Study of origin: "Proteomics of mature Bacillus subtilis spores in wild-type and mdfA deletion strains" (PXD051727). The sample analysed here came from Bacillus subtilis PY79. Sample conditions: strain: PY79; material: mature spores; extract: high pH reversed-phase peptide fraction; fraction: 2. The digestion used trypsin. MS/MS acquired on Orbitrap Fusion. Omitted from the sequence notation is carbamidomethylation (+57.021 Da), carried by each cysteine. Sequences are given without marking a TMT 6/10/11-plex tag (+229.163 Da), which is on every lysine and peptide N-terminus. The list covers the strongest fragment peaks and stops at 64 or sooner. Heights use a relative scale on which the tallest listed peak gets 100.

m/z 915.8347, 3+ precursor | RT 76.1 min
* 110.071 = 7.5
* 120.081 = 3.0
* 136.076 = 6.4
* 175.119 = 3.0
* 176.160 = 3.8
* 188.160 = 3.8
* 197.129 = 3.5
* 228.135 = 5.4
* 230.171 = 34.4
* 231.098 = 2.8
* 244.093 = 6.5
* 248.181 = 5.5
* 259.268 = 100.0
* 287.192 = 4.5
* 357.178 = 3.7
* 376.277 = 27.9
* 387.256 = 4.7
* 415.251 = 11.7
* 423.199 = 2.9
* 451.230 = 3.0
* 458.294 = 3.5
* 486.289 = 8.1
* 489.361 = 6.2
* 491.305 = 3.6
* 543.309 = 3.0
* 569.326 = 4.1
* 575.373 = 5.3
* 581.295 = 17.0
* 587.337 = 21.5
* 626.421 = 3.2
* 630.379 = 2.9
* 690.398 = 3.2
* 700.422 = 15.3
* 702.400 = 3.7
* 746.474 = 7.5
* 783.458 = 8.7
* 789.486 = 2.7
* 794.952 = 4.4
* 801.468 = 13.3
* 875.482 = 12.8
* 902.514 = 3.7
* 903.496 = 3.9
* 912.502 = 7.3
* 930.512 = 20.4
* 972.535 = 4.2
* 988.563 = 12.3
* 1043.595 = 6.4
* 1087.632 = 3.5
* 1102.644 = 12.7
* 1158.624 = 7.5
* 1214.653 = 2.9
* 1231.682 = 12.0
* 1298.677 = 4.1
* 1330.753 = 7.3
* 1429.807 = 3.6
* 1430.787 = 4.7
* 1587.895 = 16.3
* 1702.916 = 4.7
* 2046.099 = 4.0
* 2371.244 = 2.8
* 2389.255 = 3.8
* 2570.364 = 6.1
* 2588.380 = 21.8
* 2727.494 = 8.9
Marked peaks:
internal-IN 228.135
cleaved tag 230.171
internal-TE 231.098
internal-NE 244.093
b1 287.192
internal-EIN 357.178
y1 376.277
a2 387.256
b2 415.251
a3 458.294
b3 486.289
y2 491.305
y7-NH3++ 543.309
b4-H2O 569.326
b4 587.337
y3-NH3 630.379
b5 700.422
y4 746.474
b6-H2O 783.458
b6 801.468
a7 902.514
b7-H2O 912.502
b7 930.512
y6-NH3 972.535
b8 1043.595
y7 1102.644
b9 1158.624
y8-NH3 1214.653
y8 1231.682
b11-H2O 1298.677
y9 1330.753
y12 1587.895
y13 1702.916
y16 2046.099
Suggested sequence: GQATITEIDGTVVEINEVRDK (very likely, 90%)
Theoretical neutral mass: 2744.4962 Da; Bond coverage: 15 of 20; Organism: Bacillus subtilis